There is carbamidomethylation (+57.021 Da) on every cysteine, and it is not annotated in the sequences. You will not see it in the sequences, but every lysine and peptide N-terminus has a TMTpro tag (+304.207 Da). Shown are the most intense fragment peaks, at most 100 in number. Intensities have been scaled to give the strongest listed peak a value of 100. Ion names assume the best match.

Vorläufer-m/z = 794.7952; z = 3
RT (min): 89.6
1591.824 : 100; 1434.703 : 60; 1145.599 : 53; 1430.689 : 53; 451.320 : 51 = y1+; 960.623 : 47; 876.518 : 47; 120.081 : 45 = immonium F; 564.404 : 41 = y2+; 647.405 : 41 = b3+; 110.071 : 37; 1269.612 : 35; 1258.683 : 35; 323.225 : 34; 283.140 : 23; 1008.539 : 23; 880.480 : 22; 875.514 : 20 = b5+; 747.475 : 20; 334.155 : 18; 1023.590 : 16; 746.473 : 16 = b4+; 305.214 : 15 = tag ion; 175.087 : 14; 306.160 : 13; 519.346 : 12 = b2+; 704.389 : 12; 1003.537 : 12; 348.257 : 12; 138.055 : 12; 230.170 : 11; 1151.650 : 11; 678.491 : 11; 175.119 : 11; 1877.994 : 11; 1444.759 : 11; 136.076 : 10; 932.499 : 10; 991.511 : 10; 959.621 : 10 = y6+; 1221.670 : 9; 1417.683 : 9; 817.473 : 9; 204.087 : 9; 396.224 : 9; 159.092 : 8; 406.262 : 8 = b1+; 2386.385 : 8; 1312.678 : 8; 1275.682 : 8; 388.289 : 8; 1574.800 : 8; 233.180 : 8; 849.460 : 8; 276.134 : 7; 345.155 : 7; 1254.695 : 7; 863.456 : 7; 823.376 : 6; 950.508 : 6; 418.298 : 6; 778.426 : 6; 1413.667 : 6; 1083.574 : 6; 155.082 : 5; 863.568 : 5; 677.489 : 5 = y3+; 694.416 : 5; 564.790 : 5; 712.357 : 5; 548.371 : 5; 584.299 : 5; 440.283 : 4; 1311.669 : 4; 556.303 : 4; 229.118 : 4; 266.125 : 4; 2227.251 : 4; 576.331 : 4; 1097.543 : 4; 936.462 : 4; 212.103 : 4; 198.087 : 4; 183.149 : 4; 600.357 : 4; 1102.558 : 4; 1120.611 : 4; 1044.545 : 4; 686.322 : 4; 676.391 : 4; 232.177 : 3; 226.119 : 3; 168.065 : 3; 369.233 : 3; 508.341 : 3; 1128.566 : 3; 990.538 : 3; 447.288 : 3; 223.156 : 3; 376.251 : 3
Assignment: TIQVEFQCLPGQIIK 99%
Chemical formula: C96[13C]14H182N22[15N]4O29S | Precursor mass error: -0.0 ppm | Intensity explained: 19% | Backbone bonds with an ion: 9 of 14 | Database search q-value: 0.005 | From protein: CCN family member 3 (Ccn3, Q9QZQ5) | Organism: Rattus norvegicus | Precursor neutral mass: 2381.364 Da | Order taken from the database: F6-L9, P10-Q12

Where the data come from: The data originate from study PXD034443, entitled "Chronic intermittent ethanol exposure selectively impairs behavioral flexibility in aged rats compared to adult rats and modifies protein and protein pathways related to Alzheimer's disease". organism=Rattus norvegicus. Proteolysis was carried out with trypsin. Which instrument? Q Exactive HF.